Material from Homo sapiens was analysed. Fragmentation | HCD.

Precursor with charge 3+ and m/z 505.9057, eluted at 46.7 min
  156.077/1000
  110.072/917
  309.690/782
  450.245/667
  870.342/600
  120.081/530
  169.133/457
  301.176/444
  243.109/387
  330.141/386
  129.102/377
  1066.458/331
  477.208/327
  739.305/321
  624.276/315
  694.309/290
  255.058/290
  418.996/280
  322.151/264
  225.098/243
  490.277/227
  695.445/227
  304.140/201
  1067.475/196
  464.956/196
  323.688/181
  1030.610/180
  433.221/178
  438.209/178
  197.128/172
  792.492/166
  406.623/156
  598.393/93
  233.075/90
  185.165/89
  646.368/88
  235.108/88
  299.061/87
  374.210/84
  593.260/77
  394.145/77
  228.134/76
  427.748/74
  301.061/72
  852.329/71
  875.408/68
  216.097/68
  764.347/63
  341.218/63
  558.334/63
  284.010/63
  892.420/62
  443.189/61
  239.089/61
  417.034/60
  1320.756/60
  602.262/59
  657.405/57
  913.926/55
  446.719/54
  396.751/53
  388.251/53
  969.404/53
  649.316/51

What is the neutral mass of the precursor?
A neutral mass of 1514.695 Da follows from (m/z − 1.00728) × 3.

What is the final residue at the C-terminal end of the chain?
Histidine (H)

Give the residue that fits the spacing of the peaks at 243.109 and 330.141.
Measured gap 87.032 versus residue mass 87.032: a match to serine (S).

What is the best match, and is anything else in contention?
KPSHPVMDFFSSH
Probability: 99%
Next best: nothing close

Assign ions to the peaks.
156.077 (y1); 110.072 (imm. H); 450.245 (b4); 870.342 (y7); 120.081 (imm. F); 169.133 (internal PV-CO); 243.109 (y2); 330.141 (y3); 1066.458 (y9); 477.208 (y4); 739.305 (y6); 624.276 (y5); 694.309 (y12(2+)); 322.151 (internal PSH); 225.098 (y2-H2O); 304.140 (internal PSH-H2O); 323.688 (b6(2+)); 433.221 (b4-NH3); 438.209 (b8-NH3(2+)); 197.128 (internal PV); 646.368 (b6); 235.108 (internal FS); 593.260 (y10-H2O(2+)); 394.145 (internal MDF); 852.329 (y7-H2O); 875.408 (b8-NH3); 602.262 (y10(2+)); 446.719 (b8(2+)); 969.404 (y8); 649.316 (internal PSHPVM)

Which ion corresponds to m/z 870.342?
m/z 870.342 corresponds to y7, i.e. the last 7 residues (MDFFSSH), charge 1+.

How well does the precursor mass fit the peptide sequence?
Error -1.6 ppm vs. calculated m/z 505.9065.